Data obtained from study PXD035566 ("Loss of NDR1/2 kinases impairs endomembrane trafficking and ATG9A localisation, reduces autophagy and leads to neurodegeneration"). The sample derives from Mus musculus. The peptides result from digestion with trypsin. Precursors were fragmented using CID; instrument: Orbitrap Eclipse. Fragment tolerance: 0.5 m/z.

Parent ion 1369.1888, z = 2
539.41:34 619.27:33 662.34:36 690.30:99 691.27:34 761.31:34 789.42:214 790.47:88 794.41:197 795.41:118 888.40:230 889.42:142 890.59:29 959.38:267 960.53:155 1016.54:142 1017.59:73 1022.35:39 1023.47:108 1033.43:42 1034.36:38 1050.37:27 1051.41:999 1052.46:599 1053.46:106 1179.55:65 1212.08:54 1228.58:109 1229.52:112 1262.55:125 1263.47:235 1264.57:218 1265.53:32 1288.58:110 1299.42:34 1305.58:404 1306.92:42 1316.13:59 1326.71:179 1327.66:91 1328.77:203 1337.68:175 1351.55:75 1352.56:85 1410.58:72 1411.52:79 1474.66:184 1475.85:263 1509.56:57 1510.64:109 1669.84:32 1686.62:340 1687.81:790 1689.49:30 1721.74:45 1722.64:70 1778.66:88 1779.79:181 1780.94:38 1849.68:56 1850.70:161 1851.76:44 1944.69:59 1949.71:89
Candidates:
1. (tmt)-TQC(cam)AVVAGPDVFPDPC(cam)PGTYK(tmt) - secure
Mods: a TMT 6/10/11-plex tag on the N-terminus, carbamidomethylation on C3, carbamidomethylation on C16 and a TMT 6/10/11-plex tag on K21 | Elemental formula: C116[13C]8H191N27[15N]2O36S2 | Calculated mass: 2736.3657 Da | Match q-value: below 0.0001 | Taxon: Mus musculus
Assigned peaks: 539.41 -> y2 | 619.27 -> b3 | 662.34 -> a4 | 690.30 -> b4 | 691.27 -> b4 M+1 | 761.31 -> a5 | 789.42 -> b5 | 790.47 -> b5 M+1 | 794.41 -> y5 | 795.41 -> y5 M+1 | 888.40 -> b6 | 889.42 -> b6 M+1 | 959.38 -> b7 | 960.53 -> b7 M+1 | 1016.54 -> b8 | 1017.59 -> b8 M+1 | 1033.43 -> y7-18 | 1051.41 -> y7 | 1052.46 -> y7 M+1 | 1228.58 -> b10 | 1263.47 -> y9 | 1264.57 -> y9 M+1 | 1410.58 -> y10 | 1411.52 -> y10 M+1 | 1474.66 -> b12 | 1509.56 -> y11 | 1669.84 -> b14-17 | 1686.62 -> b14 | 1721.74 -> y13 | 1778.66 -> y14 | 1849.68 -> y15